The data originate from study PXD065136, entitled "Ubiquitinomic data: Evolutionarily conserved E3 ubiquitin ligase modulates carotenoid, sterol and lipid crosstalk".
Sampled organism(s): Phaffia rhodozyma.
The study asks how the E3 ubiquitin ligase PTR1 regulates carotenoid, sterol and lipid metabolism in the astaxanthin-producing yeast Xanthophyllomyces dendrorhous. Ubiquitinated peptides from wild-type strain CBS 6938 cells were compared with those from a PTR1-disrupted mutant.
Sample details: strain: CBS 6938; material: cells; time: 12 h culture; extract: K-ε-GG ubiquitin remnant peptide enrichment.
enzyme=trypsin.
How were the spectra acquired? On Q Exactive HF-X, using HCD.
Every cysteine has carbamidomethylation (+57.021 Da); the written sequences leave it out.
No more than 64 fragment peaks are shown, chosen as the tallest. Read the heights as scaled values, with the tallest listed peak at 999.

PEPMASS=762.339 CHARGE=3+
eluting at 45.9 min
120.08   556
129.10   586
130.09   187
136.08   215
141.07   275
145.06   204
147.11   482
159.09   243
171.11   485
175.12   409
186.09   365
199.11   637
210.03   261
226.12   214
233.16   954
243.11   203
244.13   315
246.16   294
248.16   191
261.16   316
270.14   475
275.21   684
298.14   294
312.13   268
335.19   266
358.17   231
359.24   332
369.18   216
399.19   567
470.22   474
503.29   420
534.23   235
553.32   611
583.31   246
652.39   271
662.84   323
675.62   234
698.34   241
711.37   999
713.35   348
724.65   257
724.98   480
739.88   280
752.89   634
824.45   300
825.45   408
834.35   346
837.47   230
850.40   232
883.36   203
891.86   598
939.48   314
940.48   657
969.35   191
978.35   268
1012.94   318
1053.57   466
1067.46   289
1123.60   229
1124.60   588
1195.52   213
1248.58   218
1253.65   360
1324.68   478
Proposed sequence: IFK[GG]DGDWNGAGCHTNYSTK (prob. 0.99)
Formula: C98H141N29O33S
Bonds covered: 11 of 18
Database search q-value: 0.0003
Ion assignments: 147.11 -> y1+, 248.16 -> y2+, 335.19 -> y3+, 713.35 -> y6+, 850.40 -> y7+, 1067.46 -> y9+, 534.23 -> y9++, 1195.52 -> y11+, 834.35 -> y15++, 891.86 -> y16++, 1012.94 -> y17++, 675.62 -> y17+++, 724.65 -> y18+++, 261.16 -> b2+, 503.29 -> b3+, 129.10 -> y1-H2O+, 130.09 -> y1-NH3+, 298.14 -> y5-NH3++, 883.36 -> y16-NH3++, 233.16 -> a2+, 186.09 -> int. GAG, 243.11 -> int. NGA, 120.08 -> immonium F, 136.08 -> immonium Y, 724.98 -> y18+++ isotope